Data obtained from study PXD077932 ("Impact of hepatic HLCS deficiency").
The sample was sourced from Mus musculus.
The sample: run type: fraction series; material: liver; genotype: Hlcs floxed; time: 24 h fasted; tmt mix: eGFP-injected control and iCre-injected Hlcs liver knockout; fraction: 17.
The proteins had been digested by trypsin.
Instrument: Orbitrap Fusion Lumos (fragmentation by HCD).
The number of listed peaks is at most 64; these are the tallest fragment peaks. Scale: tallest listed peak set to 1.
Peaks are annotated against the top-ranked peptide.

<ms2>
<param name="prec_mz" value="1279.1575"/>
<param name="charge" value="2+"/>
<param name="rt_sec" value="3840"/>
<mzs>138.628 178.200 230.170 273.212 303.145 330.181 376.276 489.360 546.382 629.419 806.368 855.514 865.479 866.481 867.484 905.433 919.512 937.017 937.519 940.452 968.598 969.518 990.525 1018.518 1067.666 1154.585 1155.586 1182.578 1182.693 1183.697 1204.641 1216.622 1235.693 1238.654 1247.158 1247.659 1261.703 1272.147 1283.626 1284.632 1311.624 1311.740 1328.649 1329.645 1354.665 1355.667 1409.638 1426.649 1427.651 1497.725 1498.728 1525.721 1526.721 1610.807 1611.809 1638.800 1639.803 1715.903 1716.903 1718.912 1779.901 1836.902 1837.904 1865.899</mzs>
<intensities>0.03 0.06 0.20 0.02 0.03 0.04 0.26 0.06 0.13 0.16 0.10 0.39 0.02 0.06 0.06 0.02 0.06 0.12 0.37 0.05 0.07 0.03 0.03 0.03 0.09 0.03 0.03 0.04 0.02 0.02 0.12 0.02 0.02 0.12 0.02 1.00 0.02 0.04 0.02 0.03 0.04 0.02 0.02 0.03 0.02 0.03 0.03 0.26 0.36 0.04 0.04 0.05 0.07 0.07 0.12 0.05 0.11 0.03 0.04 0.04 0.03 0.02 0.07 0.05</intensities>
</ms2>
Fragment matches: 376.276 = y1 +K[TMT6plex] | 489.360 = y2 +I | 546.382 = y3 +G | 919.512 = y6 +PEM[Oxidation] | 940.452 = b8 | 1182.578 = b10 +LE | 1311.624 = b11 +E | 1426.649 = b12 +D | 1525.721 = b13 +V | 1638.800 = b14 +L | 629.419 = y4-CH4SO | 855.514 = y6-CH4SO | 968.598 = y7-CH4SO | 1067.666 = y8-CH4SO | 1182.693 = y9-CH4SO | 1311.740 = y10-CH4SO | 330.181 = b3-H2O | 1154.585 = a10 | 1283.626 = a11 | 1497.725 = a13 | 1610.807 = a14 | 1247.158 = precursor-CH4SO++ | 230.170 = cleaved tag | 1155.586 = a10 M+1 | 1183.697 = y9-CH4SO M+1 | 1284.632 = a11 M+1 | 1427.651 = b12 M+1 | 1498.728 = a13 M+1 | 1526.721 = b13 M+1 | 1611.809 = a14 M+1
Sequences that fit:
1. FSIASDYRLEEDVLPEM[Oxidation]GIK[TMT6plex], strong
Modified residues: oxidation on M17 and a TMT 6/10/11-plex tag on K20
Formula: C111[13C]4H182N25[15N]O37S
Matched intensity: 50%
Protein: Serine (or cysteine) peptidase inhibitor, clade A, member 3K (Serpina3k, A0A0R4J0I1)
Residues: 315-334
Protein's organism: Mus musculus
Observed mass: 2556.300 Da
Stretches of unproven order: F1-R8, L9-E10, P15-M17